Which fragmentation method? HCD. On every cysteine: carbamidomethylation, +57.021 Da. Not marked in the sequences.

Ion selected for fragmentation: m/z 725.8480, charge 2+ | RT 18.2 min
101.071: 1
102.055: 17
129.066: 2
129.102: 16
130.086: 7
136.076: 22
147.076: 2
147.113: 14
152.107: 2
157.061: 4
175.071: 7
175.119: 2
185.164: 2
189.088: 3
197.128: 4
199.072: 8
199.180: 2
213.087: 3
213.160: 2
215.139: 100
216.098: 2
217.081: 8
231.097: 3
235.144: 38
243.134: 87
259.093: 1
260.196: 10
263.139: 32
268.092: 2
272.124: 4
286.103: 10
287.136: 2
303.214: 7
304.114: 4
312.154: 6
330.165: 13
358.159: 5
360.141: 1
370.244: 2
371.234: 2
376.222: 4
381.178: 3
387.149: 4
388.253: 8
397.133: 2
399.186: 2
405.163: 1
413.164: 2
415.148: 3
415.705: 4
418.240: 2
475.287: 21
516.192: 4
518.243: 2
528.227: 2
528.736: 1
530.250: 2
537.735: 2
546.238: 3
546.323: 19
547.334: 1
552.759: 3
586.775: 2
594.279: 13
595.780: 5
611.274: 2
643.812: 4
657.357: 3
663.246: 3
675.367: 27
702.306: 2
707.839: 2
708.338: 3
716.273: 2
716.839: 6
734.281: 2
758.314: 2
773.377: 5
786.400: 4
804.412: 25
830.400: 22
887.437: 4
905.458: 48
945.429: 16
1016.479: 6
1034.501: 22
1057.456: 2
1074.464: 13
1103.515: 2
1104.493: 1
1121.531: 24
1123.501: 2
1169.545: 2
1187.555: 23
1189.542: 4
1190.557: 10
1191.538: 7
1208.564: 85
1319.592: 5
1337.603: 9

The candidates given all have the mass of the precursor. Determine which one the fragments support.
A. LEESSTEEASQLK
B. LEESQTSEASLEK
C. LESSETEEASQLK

Select C (LESSETEEASQLK). Matched b and y ions per candidate: 12 for A, 4 for B and 15 for C.

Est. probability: 0.99
Interpreted peaks:
Imm-Q	101.071
Imm-E	102.055
y1-H2O	129.102
y1-NH3	130.086
internal SS-CO	147.076
y1	147.113
internal SS-H2O	157.061
internal SS	175.071
internal ES-CO	189.088
internal ES-H2O	199.072
internal ET-H2O	213.087
a2	215.139
internal SQ	216.098
internal ES	217.081
internal ET	231.097
b2	243.134
internal EE	259.093
y2	260.196
internal ESS-H2O	286.103
internal ASQ	287.136
internal ESS	304.114
b3-H2O	312.154
b3	330.165
internal ETE	360.141
y3-H2O	370.244
y3-NH3	371.234
y3	388.253
b4-H2O	399.186
internal SSET	405.163
y4	475.287
a5	518.243
b5-H2O	528.227
b5	546.238
y5	546.323
y10-NH3²⁺	552.759
y11-H2O²⁺	595.780
y6-H2O	657.357
y6	675.367
p-H2O²⁺	716.839
b7-H2O	758.314
y7-H2O	786.400
y7	804.412
y8-H2O	887.437
y8	905.458
y9-H2O	1016.479
y9	1034.501
y10-H2O	1103.515
y10-NH3	1104.493
y10	1121.531
y11-H2O	1190.557
y11-NH3	1191.538
y11	1208.564
y12-H2O	1319.592
y12	1337.603